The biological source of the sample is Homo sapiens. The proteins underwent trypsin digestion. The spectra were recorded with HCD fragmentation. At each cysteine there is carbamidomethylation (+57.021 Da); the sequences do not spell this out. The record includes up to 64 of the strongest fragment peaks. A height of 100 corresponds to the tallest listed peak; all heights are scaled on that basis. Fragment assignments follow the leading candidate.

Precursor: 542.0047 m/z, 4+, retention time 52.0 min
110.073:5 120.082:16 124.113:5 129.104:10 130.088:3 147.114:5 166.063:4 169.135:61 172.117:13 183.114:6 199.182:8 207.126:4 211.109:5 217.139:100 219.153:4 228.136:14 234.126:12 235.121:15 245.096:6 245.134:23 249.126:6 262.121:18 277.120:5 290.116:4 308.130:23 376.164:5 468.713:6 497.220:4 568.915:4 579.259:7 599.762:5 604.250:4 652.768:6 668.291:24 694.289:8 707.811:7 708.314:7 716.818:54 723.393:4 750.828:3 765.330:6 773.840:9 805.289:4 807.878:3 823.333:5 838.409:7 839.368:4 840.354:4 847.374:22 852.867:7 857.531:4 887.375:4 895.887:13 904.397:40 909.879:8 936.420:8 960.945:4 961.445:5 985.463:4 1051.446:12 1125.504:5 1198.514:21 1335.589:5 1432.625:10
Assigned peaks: 110.073 -> imm. H, 120.082 -> imm. F, 129.104 -> y1-H2O, 130.088 -> y1-NH3, 147.114 -> y1, 207.126 -> int PH-CO, 217.139 -> a2, 228.136 -> int IN, 234.126 -> int NF-CO, 235.121 -> int PH, 245.134 -> b2, 262.121 -> int NF, 290.116 -> y2-NH3, 376.164 -> int NFN, 468.713 -> y7 2+, 497.220 -> int PHFD, 579.259 -> y4, 599.762 -> y9 2+, 668.291 -> y10 2+, 694.289 -> y5, 707.811 -> y11-H2O 2+, 708.314 -> y11-H2O 2+ isotope, 716.818 -> y11 2+, 765.330 -> y12-NH3 2+, 773.840 -> y12 2+, 823.333 -> y6, 847.374 -> y13 2+, 895.887 -> y14-NH3 2+, 904.397 -> y14 2+, 936.420 -> y7, 960.945 -> y15 2+, 961.445 -> y15 2+ isotope, 1051.446 -> y8, 1198.514 -> y9, 1432.625 -> y11
Putative peptide: IMINFNPHFDLEDR[Deamidated]DCK [near certain]
Modified residues: citrullination on R14 | Elemental formula: C94H141N25O30S2 | Error: +8.3 ppm | Bonds covered: 13 of 16 | Protein's organism: Homo sapiens